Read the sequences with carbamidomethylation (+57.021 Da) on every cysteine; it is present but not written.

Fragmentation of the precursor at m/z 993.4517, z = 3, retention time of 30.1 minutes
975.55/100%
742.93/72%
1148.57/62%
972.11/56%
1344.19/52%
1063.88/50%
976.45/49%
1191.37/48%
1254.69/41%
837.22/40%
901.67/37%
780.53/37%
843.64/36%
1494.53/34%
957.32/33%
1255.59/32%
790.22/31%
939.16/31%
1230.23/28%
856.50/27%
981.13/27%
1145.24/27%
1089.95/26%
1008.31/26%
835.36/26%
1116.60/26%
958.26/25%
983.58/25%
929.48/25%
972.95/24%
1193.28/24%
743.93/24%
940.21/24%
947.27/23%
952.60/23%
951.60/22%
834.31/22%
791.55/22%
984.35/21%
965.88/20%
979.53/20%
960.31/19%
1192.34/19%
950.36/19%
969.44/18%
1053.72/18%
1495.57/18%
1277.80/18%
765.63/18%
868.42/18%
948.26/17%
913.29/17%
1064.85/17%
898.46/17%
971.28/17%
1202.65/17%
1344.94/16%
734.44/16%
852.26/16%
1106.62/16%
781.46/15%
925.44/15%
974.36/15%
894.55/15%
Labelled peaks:
| m/z | ion |
|---|---|
| 742.93 | y12(2+) |
| 780.53 | b6 |
| 781.46 | b6 M+1 |
| 837.22 | y6 |
| 894.55 | y15(2+) |
| 939.16 | y23(3+) |
| 950.36 | y7 |
| 1145.24 | b19(2+) |
| 1148.57 | y19(2+) |
| 1191.37 | b9 |
| 1192.34 | b9 M+1 |
| 1230.23 | y20(2+) |
| 1344.19 | y22(2+) |
| 1494.53 | b12 |
| 1495.57 | b12 M+1 |
Best match: YKVEYPTM[Oxidation]YSTDPENGHLFNCIQR
Reliability: 90%
Other contenders: none in contention
Molecular formula: C131H192N34O42S2; Monoisotopic mass: 2977.3375 Da; Precursor error: -1.4 ppm; Bonds covered: 10 of 23; Protein match: Glutathione S-transferase 3, mitochondrial (MGST3, F6Z037); Taxon: Equus caballus

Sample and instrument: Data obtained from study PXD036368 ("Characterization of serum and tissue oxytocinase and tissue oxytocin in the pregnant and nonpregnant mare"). The sample was obtained from Equus caballus. Enzyme used for proteolysis: trypsin. For these measurements the instrument was Orbitrap Fusion. Fragment masses are of low resolution, good to about 0.5 m/z.